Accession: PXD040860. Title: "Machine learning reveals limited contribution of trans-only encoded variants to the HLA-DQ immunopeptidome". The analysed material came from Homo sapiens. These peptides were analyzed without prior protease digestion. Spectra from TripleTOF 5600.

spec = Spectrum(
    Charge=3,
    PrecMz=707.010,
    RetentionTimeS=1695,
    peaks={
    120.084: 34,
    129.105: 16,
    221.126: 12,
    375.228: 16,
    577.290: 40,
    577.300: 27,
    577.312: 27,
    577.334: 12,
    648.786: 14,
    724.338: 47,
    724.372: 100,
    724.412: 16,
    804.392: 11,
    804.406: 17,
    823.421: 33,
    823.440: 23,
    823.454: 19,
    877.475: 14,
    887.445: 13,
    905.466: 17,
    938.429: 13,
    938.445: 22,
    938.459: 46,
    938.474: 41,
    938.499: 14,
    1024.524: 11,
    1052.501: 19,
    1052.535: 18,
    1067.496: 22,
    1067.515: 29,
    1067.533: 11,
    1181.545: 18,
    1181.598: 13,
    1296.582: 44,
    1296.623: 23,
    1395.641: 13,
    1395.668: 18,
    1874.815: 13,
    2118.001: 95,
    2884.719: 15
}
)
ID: DKRFQETFEDVFSDRSL - firm
Theoretical neutral mass: 2118.0018 Da
Explained intensity: 43%
Cleavages seen: 9 of 16
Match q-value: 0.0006
Species: Homo sapiens
Order not shown by the fragments: D1-K2, R3-E6, S13-D14, R15-L17
What each peak is: 375.228 = y3; 577.290 = y5; 648.786 = b10^2; 724.372 = y6; 804.406 = b6; 823.440 = y7; 887.445 = b7-H2O; 905.466 = b7; 938.445 = y15^2; 938.459 = y8; 1024.524 = a8; 1052.501 = b8; 1067.496 = y9; 1181.545 = b9; 1296.582 = b10; 1395.641 = b11